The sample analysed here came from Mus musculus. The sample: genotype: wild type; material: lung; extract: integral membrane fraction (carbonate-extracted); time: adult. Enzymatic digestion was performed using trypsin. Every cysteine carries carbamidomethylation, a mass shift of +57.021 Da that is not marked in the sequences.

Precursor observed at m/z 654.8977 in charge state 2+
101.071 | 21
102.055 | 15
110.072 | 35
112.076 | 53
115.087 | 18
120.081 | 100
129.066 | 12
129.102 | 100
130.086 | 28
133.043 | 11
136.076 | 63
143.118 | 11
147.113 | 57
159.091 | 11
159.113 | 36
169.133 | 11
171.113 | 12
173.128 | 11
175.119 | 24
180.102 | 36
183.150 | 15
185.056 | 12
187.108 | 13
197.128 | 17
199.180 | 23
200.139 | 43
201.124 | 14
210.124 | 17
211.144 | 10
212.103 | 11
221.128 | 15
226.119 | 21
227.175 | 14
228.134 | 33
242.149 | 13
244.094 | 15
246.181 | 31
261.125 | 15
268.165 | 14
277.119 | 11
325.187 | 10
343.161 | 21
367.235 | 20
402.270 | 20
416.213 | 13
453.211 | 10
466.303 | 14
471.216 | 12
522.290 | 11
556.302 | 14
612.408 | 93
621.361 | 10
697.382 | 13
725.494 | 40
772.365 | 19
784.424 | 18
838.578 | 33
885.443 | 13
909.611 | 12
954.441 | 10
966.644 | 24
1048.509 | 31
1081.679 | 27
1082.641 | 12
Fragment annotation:
y(1) +K	147.113
y(2) +V	246.181
y(4) +GV	402.270
y(6) +PI	612.408
y(7) +L	725.494
y(8) +L	838.578
y(9) +A	909.611
y(10) +G	966.644
b(2) +K[+27.9949]A	228.134
b(3) +D	343.161
b(5) +GA	471.216
b(7) +LL	697.382
y(1)-NH3	130.086
b(2)-H2O	210.124
b(5)-H2O	453.211
a(1)	129.102
a(2)	200.139
internal GA-CO	101.071
internal GA	129.066
internal IG-CO	143.118
internal IG	171.113
internal LP-CO	183.150
internal LL-CO	199.180
internal LP	211.144
internal LL	227.175
internal GAL	242.149
internal ADG	244.094
internal PIG	268.165
internal PIGV	367.235
internal PIGVV	466.303
Candidate: K[+27.9949]ADGALLPIGVVK
Confidence: 0.80
Next best: [+27.9949]-KADGALLPIGVVK [0.05]
The doubt is over which residue is modified.
Precursor neutral mass: 1307.781 Da